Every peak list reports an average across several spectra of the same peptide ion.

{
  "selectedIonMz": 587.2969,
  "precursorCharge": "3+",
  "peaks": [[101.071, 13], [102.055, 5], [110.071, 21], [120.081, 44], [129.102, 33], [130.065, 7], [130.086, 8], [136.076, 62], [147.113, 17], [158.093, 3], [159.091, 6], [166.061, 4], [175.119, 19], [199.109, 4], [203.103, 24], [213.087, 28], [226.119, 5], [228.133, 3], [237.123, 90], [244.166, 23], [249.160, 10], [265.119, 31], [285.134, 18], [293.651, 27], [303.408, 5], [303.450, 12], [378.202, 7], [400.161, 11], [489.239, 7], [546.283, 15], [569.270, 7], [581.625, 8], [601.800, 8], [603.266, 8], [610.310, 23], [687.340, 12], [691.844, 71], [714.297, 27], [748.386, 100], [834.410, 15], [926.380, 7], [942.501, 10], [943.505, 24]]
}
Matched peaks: 101.07 -> immonium Q, 102.06 -> immonium E, 120.08 -> immonium F, 136.08 -> immonium Y, 158.09 -> y1-NH3, 175.12 -> y1, 226.12 -> y3^2+, 237.12 -> a2, 265.12 -> b2, 378.20 -> b3, 546.28 -> y9^2+, 581.63 -> precursor-NH3^3+, 601.80 -> y10-NH3^2+, 610.31 -> y10^2+, 691.84 -> y11^2+, 748.39 -> y12^2+
Best match: TYLYQGIAERNFER (good)
Modifications: none
Formula: C79H118N22O24
Monoisotopic mass: 1758.8689 Da
Bonds covered: 6 of 13
Taxon: Escherichia coli

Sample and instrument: This sample is of Escherichia coli origin. How were the ions fragmented? By HCD.